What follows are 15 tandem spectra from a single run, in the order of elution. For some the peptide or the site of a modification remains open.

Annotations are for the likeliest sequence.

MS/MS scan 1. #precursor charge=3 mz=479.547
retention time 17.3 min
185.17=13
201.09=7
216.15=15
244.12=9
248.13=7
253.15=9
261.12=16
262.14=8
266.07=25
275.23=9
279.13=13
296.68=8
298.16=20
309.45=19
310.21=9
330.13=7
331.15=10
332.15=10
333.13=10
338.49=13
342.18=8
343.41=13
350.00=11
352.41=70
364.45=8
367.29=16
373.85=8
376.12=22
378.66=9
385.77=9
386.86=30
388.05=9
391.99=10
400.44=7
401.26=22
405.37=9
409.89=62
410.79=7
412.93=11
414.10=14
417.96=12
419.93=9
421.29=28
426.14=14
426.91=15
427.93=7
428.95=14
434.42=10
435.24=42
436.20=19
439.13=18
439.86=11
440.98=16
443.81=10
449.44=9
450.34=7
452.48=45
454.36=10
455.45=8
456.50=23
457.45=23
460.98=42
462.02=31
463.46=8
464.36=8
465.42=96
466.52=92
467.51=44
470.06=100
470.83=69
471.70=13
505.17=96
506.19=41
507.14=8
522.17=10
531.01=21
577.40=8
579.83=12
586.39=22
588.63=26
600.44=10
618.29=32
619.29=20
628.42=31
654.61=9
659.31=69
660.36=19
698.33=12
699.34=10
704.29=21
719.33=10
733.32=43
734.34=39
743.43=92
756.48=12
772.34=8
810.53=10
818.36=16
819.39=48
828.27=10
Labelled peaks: [(261.12, "y2"), (376.12, "y3"), (505.17, "y4"), (618.29, "y5"), (733.32, "y6"), (367.29, "y6++"), (586.39, "y10++"), (266.07, "b3"), (704.29, "b7"), (819.39, "b8"), (577.40, "y10-H2O++"), (248.13, "b3-H2O"), (506.19, "y4 isotope")]
Best match: AGHPDPQ[Deamidated]DIEDNK 0.95
Mods: deamidation on Q7
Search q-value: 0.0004
Residues whose order the peaks leave open: A1-H3, P4-Q7, N12-K13

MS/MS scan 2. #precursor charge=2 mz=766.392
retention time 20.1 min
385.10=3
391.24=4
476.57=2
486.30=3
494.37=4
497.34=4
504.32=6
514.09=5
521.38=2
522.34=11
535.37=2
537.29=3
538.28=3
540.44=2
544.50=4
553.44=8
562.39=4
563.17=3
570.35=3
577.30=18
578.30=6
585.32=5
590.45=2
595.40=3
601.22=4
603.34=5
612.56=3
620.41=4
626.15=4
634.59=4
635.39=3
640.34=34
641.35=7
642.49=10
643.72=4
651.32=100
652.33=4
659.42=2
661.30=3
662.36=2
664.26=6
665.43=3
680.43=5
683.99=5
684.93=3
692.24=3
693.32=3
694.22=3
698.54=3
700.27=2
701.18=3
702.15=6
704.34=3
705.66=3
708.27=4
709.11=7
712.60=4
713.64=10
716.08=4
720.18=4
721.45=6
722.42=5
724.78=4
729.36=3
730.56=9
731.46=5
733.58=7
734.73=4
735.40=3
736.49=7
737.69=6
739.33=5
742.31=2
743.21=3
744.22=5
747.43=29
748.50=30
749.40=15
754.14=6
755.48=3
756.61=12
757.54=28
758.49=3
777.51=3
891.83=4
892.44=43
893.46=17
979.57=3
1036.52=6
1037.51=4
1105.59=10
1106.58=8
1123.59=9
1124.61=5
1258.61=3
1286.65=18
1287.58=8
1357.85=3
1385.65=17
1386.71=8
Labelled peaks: [(553.44, "y5"), (640.34, "y6"), (755.48, "y7"), (777.51, "b7"), (892.44, "b8"), (979.57, "b9"), (1036.52, "b10"), (1123.59, "b11"), (1286.65, "b12"), (1385.65, "b13"), (1105.59, "b11-H2O"), (757.54, "p-H2O++"), (641.35, "y6 isotope"), (893.46, "b8 isotope"), (1037.51, "b10 isotope"), (1124.61, "b11 isotope"), (1287.58, "b12 isotope"), (1386.71, "b13 isotope")]
Best match: RVYSGTLDSGSYVK 0.99
Mods: none
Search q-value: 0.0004
Cleavage: one end was not made by the enzyme
Residues whose order the peaks leave open: R1-L7

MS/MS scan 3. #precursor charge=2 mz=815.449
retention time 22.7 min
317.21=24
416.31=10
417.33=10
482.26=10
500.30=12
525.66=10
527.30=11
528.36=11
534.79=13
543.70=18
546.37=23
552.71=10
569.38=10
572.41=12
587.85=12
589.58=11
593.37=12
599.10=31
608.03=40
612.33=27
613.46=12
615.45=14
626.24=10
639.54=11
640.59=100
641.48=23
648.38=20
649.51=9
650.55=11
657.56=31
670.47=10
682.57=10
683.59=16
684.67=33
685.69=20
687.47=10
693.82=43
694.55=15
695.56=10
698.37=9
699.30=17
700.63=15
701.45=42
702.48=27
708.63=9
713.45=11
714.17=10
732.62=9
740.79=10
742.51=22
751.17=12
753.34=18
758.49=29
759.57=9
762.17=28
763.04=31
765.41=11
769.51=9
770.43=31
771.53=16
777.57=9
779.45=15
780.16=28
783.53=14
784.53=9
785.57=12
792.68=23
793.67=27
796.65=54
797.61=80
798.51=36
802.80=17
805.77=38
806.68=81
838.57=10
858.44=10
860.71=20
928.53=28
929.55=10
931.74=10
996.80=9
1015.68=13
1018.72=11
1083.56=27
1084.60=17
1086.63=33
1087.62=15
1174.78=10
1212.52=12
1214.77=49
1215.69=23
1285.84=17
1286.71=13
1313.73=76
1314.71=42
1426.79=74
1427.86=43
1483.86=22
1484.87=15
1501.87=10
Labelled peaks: [(317.21, "y3"), (416.31, "y4"), (615.45, "y6"), (702.48, "y7"), (1018.72, "y11"), (1174.78, "y12"), (587.85, "y12++"), (693.82, "y14++"), (758.49, "y15++"), (612.33, "b6"), (699.30, "b7"), (770.43, "b8"), (928.53, "b10"), (1015.68, "b11"), (1086.63, "b12"), (1214.77, "b13"), (608.03, "b13++"), (1313.73, "b14"), (657.56, "b14++"), (1426.79, "b15"), (1483.86, "b16"), (806.68, "p-H2O++"), (613.46, "b6 isotope"), (771.53, "b8 isotope"), (929.55, "b10 isotope"), (1087.62, "b12 isotope"), (1215.69, "b13 isotope"), (1314.71, "b14 isotope"), (1427.86, "b15 isotope"), (1484.87, "b16 isotope")]
Best match: GGQ[Deamidated]LVRSAGTSAQVLGK 0.98
Mods: deamidation on Q3
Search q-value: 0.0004
Residues whose order the peaks leave open: L4-V5, G9-T10

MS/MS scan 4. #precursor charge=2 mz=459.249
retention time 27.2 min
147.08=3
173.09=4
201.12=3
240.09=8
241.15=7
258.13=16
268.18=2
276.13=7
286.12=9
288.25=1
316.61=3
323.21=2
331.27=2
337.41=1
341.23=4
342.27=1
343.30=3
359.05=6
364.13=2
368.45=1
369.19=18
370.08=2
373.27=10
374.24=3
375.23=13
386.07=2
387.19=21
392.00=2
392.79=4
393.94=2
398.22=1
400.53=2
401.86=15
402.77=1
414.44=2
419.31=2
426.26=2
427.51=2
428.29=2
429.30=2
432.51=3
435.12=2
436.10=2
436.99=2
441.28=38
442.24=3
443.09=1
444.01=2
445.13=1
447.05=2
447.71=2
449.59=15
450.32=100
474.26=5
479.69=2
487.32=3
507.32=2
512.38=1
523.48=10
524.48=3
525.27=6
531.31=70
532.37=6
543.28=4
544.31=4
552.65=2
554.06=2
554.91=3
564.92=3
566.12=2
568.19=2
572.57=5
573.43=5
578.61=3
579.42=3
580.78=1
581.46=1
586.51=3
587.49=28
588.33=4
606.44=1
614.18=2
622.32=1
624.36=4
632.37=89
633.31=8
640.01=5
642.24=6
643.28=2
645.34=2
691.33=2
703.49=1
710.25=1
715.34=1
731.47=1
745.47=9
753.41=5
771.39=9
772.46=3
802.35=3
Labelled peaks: [(147.08, "y1"), (276.13, "y2"), (375.23, "y3"), (474.26, "y4"), (531.31, "y5"), (632.37, "y6"), (745.47, "y7"), (373.27, "y7++"), (401.86, "y8++"), (173.09, "b2"), (286.12, "b3"), (387.19, "b4"), (543.28, "b6"), (771.39, "b8"), (268.18, "b3-H2O"), (369.19, "b4-H2O"), (426.26, "b5-H2O"), (525.27, "b6-H2O"), (624.36, "b7-H2O"), (753.41, "b8-H2O"), (258.13, "a3 or y2-H2O"), (450.32, "p-H2O++"), (370.08, "b4-H2O isotope"), (532.37, "y5 isotope"), (633.31, "y6 isotope"), (772.46, "b8 isotope")]
Best match: N[Deamidated]GLTGVVEK 0.99
Mods: deamidation on N1
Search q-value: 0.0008
Residues whose order the peaks leave open: none

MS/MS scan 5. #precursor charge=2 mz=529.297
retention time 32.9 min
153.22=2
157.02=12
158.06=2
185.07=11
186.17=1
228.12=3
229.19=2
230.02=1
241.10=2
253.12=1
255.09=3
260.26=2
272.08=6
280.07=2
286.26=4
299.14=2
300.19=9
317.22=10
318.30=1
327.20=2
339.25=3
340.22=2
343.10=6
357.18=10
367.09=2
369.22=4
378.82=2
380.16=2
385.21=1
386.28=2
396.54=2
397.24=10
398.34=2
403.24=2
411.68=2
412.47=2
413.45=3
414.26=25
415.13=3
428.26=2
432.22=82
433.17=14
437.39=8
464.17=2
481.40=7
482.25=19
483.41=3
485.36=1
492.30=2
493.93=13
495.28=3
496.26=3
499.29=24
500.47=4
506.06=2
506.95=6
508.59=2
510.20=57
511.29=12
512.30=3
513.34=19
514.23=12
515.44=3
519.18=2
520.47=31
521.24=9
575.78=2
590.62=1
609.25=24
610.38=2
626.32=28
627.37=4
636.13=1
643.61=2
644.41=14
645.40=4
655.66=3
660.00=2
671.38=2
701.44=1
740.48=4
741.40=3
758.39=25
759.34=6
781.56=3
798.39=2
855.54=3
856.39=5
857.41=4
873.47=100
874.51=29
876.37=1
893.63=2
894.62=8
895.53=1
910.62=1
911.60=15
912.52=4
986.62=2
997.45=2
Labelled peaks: [(260.26, "y2"), (317.22, "y3"), (432.22, "y4"), (644.41, "y6"), (758.39, "y7"), (873.47, "y8"), (437.39, "y8++"), (493.93, "y9++"), (185.07, "b2"), (300.19, "b3"), (626.32, "b6"), (798.39, "b8"), (911.60, "b9"), (299.14, "y3-H2O"), (513.34, "y5-H2O"), (855.54, "y8-H2O"), (856.39, "y8-NH3"), (397.24, "b4-NH3"), (510.20, "b5-NH3"), (609.25, "b6-NH3"), (157.02, "a2"), (272.08, "a3"), (386.28, "a4"), (499.29, "a5"), (414.26, "b4 or y4-H2O"), (520.47, "p-H2O++"), (398.34, "b4-NH3 isotope"), (433.17, "y4 isotope"), (511.29, "b5-NH3 isotope"), (610.38, "b6-NH3 isotope"), (645.40, "y6 isotope"), (759.34, "y7 isotope"), (857.41, "y8-NH3 isotope"), (874.51, "y8 isotope"), (912.52, "b9 isotope")]
Best match: ALDNIVN[Deamidated]GIK 0.95
Mods: deamidation on N7
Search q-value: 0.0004
Residues whose order the peaks leave open: I5-V6

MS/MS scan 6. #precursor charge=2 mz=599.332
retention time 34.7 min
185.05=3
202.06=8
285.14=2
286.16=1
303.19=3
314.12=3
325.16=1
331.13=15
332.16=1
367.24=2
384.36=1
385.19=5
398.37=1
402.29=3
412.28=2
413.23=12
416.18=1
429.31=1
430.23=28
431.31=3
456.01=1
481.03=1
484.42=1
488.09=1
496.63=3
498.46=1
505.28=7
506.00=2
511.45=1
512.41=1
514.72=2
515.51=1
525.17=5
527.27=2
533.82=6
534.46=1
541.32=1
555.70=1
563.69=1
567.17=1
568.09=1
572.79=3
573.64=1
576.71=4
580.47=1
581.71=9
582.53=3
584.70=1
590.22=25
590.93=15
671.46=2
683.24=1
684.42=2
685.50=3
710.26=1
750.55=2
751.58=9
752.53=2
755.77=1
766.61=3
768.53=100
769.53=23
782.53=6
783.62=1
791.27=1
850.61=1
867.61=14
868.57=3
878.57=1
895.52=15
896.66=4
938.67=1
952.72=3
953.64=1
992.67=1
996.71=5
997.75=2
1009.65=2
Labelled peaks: [(671.46, "y6"), (768.53, "y7"), (867.61, "y8"), (996.71, "y9"), (202.06, "b2"), (331.13, "b3"), (430.23, "b4"), (782.53, "b7"), (895.52, "b8"), (1009.65, "b9"), (505.28, "b9++"), (533.82, "b10++"), (751.58, "y7-NH3"), (185.05, "b2-NH3"), (314.12, "b3-NH3"), (412.28, "b4-H2O"), (413.23, "b4-NH3"), (402.29, "a4"), (590.22, "p-H2O++"), (431.31, "b4 isotope"), (752.53, "y7-NH3 isotope"), (769.53, "y7 isotope"), (783.62, "b7 isotope"), (868.57, "y8 isotope"), (896.66, "b8 isotope"), (997.75, "y9 isotope")]
Best match: SNEVPRVLNGL 0.99
Mods: none
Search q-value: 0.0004
Cleavage: one end was not made by the enzyme
Residues whose order the peaks leave open: S1-N2, R6-V7

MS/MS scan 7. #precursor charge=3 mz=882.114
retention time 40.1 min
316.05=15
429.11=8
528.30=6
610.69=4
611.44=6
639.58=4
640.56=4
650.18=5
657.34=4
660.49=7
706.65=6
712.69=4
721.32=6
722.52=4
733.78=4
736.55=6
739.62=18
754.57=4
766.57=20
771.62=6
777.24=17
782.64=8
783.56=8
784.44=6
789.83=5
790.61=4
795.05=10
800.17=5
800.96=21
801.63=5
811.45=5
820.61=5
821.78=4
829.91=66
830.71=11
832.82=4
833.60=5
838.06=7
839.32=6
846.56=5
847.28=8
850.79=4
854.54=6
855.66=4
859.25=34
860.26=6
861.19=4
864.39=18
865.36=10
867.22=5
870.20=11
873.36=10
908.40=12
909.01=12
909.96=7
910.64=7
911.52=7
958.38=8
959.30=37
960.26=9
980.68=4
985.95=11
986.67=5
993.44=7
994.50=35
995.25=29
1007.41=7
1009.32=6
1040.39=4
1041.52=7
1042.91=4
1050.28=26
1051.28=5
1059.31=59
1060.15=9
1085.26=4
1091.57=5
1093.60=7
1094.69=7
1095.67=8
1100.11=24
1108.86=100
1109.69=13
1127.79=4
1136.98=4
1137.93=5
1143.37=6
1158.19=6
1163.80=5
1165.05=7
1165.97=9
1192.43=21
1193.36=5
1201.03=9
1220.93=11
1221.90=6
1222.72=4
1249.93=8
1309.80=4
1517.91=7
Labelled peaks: [(660.49, "y5"), (766.57, "y14++"), (859.25, "y15++"), (908.40, "y16++"), (959.30, "y17++"), (994.50, "y18++"), (1059.31, "y19++"), (1108.86, "y20++"), (777.24, "y21+++"), (1201.03, "y22++"), (800.96, "y22+++"), (316.05, "b3"), (429.11, "b4"), (528.30, "b5"), (657.34, "b6"), (1309.80, "b12"), (1127.79, "b21++"), (1050.28, "y19-H2O++"), (811.45, "b8-H2O"), (1095.67, "b10-H2O"), (739.62, "b14-H2O++ or y20+++")]
Best match: DEAIVEATVK[Carbamidomethyl]PVDASSLSDRIEDK 0.55 or DEAIVEATVKPVD[Carbamidomethyl]ASSLSDRIEDK 0.15 or other 0.30
Positional isomers that this scan does not fully resolve.

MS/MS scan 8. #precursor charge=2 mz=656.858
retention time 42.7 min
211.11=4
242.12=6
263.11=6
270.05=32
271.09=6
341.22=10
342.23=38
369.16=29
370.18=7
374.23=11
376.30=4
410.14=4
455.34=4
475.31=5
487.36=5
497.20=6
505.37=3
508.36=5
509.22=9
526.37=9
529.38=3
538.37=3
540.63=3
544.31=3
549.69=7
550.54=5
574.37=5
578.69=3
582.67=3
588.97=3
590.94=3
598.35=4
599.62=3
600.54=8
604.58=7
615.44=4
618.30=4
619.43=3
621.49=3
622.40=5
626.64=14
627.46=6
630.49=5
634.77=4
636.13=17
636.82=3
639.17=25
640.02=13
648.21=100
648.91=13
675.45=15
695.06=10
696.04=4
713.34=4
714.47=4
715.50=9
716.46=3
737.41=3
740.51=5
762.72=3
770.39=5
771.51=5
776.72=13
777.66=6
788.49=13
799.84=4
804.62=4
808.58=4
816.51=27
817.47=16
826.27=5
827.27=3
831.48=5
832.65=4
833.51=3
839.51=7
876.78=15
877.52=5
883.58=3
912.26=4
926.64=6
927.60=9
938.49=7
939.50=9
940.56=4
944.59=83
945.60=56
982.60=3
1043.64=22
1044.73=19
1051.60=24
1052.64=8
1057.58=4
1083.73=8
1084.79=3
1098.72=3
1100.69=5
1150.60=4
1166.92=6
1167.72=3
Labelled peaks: [(374.23, "y4"), (487.36, "y5"), (600.54, "y6"), (715.50, "y7"), (816.51, "y8"), (944.59, "y9"), (1043.64, "y10"), (270.05, "b2"), (369.16, "b3"), (497.20, "b4"), (598.35, "b5"), (713.34, "b6"), (939.50, "b8"), (926.64, "y9-H2O"), (927.60, "y9-NH3"), (341.22, "a3"), (648.21, "p-H2O++"), (370.18, "b3 isotope"), (716.46, "y7 isotope"), (817.47, "y8 isotope"), (940.56, "b8 isotope"), (945.60, "y9 isotope")]
Best match: [Delta:H(2)C(2)]-NEVQTDLIGGIK 0.85 or other 0.15
Mods: an acetaldehyde adduct on the N-terminus
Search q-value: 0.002
Residues whose order the peaks leave open: N1-E2, G9-K12

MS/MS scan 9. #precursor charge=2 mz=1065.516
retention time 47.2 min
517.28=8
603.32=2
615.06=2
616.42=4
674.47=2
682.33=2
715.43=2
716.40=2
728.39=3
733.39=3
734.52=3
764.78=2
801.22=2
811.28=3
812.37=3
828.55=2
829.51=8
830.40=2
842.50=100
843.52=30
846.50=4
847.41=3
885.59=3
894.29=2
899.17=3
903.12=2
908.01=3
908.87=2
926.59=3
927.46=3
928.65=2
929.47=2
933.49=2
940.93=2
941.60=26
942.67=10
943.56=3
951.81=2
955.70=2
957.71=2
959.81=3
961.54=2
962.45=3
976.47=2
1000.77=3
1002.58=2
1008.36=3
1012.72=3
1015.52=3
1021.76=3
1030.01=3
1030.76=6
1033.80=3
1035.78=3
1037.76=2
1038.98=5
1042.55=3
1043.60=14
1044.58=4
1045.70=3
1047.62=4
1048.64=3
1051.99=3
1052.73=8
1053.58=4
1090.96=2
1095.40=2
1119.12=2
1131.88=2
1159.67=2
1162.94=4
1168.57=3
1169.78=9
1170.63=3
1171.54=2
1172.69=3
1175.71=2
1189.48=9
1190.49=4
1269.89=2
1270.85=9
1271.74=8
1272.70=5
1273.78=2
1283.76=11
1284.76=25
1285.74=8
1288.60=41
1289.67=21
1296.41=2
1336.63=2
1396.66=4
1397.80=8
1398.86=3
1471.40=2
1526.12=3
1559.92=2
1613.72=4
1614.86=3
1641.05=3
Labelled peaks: [(517.28, "y5"), (616.42, "y6"), (842.50, "y8"), (941.60, "y9"), (1169.78, "y11"), (1284.76, "y12"), (1397.80, "y13"), (733.39, "b6"), (846.50, "b7"), (961.54, "b8"), (1189.48, "b10"), (1288.60, "b11"), (1613.72, "b14"), (728.39, "y7-NH3"), (1042.55, "b9-H2O"), (1043.60, "b9-NH3"), (933.49, "a8"), (843.52, "y8 isotope"), (942.67, "y9 isotope"), (1044.58, "b9-NH3 isotope"), (1170.63, "y11 isotope"), (1190.49, "b10 isotope"), (1285.74, "y12 isotope"), (1289.67, "b11 isotope"), (1398.86, "y13 isotope"), (1614.86, "b14 isotope")]
Best match: TEEMNQIDVQ[Deamidated]VPEVGDVVK 0.95
Mods: deamidation on Q10
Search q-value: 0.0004
Residues whose order the peaks leave open: T1-Q6, V9-Q10, P12-E13, G15-K19

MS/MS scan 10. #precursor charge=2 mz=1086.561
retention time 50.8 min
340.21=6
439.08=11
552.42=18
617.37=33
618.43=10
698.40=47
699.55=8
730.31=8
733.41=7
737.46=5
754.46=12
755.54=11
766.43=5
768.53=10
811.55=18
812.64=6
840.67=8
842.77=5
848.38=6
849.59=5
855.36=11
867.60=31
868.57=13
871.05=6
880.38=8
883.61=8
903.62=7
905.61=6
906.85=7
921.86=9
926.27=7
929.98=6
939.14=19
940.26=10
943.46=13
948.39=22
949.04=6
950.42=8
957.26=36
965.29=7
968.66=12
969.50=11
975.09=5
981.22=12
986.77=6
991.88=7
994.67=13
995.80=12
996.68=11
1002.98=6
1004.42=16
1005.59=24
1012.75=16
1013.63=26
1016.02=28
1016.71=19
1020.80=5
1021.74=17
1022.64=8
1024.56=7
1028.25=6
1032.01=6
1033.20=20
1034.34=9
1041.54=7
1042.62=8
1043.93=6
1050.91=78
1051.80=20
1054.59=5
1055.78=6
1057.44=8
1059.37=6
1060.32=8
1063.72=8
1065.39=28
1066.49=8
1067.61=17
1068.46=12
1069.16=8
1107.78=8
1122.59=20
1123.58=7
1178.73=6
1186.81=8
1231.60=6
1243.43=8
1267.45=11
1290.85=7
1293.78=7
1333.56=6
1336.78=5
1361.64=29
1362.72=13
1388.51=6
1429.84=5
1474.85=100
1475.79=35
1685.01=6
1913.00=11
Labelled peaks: [(698.40, "y6"), (811.55, "y7"), (1050.91, "y10"), (1107.78, "y11"), (1178.73, "y12"), (733.41, "b6"), (880.38, "b7"), (994.67, "b8"), (1065.39, "b9"), (1122.59, "b10"), (1361.64, "b13"), (1474.85, "b14"), (1685.01, "b16"), (1913.00, "b18"), (1013.63, "b19++"), (699.55, "y6 isotope"), (812.64, "y7 isotope"), (1051.80, "y10 isotope"), (1066.49, "b9 isotope"), (1123.58, "b10 isotope"), (1362.72, "b13 isotope"), (1475.79, "b14 isotope")]
Best match: MERTTNFNAGPAALPLEVLQ 0.99
Mods: none
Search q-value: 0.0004
Cleavage: one end was not made by the enzyme
Residues whose order the peaks leave open: M1-N6, P11-A13, P15-L16, E17-V18

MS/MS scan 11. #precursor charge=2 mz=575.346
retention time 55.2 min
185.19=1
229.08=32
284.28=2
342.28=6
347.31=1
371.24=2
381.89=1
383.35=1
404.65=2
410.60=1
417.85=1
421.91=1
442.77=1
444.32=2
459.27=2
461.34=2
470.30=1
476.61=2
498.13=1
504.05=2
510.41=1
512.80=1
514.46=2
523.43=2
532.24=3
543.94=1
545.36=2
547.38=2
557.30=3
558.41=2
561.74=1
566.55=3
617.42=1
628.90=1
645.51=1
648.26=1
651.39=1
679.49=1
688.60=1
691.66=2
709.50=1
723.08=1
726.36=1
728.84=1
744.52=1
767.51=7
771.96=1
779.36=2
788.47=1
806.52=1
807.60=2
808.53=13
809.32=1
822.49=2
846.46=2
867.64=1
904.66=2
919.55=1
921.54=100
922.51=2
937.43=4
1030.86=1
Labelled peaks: [(229.08, "y2"), (342.28, "y3"), (767.51, "y7"), (937.43, "y9"), (808.53, "b8"), (921.54, "b9"), (566.55, "p-H2O++"), (922.51, "b9 isotope")]
Best match: VIAVDPNVIPL 0.99
Mods: none
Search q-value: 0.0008
Cleavage: one end was not made by the enzyme
Residues whose order the peaks leave open: V1-I2, A3-V4, D5-V8, P10-L11

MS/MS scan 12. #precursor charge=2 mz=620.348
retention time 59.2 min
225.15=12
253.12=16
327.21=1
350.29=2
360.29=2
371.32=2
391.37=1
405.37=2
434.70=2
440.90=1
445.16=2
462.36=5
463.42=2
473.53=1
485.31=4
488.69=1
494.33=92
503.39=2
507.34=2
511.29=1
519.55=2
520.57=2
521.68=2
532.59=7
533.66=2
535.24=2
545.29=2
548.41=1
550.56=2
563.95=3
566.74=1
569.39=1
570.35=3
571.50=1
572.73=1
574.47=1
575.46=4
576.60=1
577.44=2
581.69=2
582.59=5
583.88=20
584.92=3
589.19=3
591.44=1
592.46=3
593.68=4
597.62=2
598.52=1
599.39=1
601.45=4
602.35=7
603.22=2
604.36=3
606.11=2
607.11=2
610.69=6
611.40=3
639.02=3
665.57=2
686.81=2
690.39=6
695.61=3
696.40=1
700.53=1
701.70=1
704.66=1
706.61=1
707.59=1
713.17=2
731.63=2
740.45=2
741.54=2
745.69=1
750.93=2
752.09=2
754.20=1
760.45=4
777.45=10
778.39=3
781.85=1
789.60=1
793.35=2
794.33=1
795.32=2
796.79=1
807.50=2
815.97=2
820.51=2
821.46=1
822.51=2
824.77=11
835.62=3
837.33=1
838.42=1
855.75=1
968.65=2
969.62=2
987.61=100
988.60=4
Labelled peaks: [(462.36, "y6"), (575.46, "y7"), (690.39, "y8"), (777.45, "y9"), (987.61, "y11"), (494.33, "y11++"), (253.12, "b2"), (463.42, "b4"), (665.57, "b6"), (835.62, "b8"), (225.15, "a2"), (611.40, "p-H2O++"), (576.60, "y7 isotope"), (778.39, "y9 isotope"), (988.60, "y11 isotope")]
Best match: [Delta:H(2)C(2)]-LLPLSDLGSGGGK 0.75 or other 0.25

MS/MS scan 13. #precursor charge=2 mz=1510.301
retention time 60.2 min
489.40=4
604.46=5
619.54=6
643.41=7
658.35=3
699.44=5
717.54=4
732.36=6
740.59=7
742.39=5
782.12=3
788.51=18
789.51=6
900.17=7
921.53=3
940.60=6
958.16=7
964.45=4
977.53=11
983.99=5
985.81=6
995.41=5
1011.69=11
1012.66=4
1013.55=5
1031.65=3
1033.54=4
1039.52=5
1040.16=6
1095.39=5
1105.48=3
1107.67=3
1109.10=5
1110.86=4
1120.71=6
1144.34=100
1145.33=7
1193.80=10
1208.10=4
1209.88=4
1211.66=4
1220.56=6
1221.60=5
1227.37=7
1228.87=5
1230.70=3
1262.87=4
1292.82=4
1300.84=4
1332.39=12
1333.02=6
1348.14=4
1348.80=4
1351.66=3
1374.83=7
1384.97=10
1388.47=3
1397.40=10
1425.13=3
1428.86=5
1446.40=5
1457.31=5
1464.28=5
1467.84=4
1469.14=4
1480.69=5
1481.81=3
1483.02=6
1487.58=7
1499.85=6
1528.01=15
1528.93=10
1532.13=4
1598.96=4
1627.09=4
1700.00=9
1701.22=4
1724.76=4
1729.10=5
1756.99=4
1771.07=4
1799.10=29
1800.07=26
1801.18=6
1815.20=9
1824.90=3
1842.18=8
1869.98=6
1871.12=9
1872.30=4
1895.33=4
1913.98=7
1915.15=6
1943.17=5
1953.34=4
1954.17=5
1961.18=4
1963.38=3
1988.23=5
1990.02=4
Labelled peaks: [(717.54, "y7"), (788.51, "y8"), (1031.65, "y10"), (1300.84, "y12"), (1428.86, "y13"), (1528.01, "y14"), (1627.09, "y15"), (1799.10, "y17"), (1913.98, "y18"), (1144.34, "y21++"), (1332.39, "y24++"), (732.36, "b6"), (1105.48, "b9"), (1220.56, "b10"), (1988.23, "b17"), (699.44, "y7-H2O"), (1013.55, "y10-H2O"), (1374.83, "b12-H2O"), (789.51, "y8 isotope"), (1221.60, "b10 isotope"), (1528.93, "y14 isotope"), (1800.07, "y17 isotope"), (1915.15, "y18 isotope")]
Best match: ILENFDPIYDATVVQRLQDAEAVTIGK with an M+1 precursor 0.98
Mods: none
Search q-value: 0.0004
Residues whose order the peaks leave open: I1-E3, N4-D6, P7-Y9, A11-T12, R16-L17, Q18-D19, E21-K27

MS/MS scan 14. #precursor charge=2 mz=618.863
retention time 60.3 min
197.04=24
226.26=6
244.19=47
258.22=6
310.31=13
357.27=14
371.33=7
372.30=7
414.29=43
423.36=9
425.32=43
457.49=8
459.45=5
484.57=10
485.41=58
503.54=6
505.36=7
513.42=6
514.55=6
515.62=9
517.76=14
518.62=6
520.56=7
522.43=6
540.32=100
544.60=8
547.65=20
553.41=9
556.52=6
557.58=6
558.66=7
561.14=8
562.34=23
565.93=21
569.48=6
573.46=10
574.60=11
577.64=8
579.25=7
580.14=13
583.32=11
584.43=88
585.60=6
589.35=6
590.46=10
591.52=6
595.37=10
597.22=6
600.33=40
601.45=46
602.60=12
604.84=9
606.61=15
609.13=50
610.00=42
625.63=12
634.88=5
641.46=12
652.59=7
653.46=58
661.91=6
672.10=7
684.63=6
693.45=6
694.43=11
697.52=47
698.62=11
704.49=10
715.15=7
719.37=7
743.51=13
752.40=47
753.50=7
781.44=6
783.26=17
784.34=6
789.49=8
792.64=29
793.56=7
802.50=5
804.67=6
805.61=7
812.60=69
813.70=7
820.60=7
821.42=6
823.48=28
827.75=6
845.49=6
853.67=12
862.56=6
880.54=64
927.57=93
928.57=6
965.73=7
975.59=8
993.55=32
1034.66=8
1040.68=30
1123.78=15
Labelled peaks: nothing assigned
Best match: no reliable match

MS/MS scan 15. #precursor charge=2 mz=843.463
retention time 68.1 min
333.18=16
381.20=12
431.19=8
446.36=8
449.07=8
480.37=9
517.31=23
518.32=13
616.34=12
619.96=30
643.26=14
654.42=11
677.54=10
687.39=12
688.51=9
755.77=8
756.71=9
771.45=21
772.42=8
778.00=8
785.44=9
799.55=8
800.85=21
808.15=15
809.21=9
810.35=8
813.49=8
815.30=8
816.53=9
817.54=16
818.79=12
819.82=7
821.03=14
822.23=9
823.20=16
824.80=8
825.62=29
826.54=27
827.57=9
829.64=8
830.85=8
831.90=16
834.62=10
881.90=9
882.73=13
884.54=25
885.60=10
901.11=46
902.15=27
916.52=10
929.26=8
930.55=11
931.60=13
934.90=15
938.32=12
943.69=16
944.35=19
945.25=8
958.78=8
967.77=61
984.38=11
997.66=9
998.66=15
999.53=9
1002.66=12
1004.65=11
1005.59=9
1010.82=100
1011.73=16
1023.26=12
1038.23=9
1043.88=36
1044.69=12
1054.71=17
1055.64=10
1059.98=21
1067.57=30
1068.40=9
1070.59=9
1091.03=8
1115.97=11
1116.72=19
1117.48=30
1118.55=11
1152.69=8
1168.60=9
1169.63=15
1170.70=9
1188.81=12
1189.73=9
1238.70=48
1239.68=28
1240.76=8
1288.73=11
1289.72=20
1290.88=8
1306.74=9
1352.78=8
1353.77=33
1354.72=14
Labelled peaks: [(333.18, "y3"), (446.36, "y4"), (517.31, "y5"), (616.34, "y6"), (687.39, "y7"), (816.53, "y8"), (931.60, "y9"), (1002.66, "y10"), (1117.48, "y11"), (1289.72, "y13"), (808.15, "y16++"), (1070.59, "b11"), (1169.63, "b12"), (1353.77, "b14"), (480.37, "b5-H2O"), (1152.69, "b12-NH3"), (834.62, "p-H2O++"), (1118.55, "y11 isotope"), (1170.70, "b12 isotope"), (1290.88, "y13 isotope"), (1354.72, "b14 isotope")]
Best match: ALIVTADAN[Deamidated]EAVALSAR 0.40 or other 0.60

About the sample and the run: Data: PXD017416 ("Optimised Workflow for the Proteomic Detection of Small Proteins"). Organism: Bacillus subtilis subsp. subtilis str. 168. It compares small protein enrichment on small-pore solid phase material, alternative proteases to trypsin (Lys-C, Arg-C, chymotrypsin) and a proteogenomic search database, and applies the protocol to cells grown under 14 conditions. The sample: strain: 168 trp+; material: cells (intracellular proteins); extract: Lys-C digest; method: LTQ Orbitrap Elite, CID. The peptides result from digestion with trypsin. Peptides were fragmented with CID. Fragment masses are of low resolution, good to about 0.5 m/z.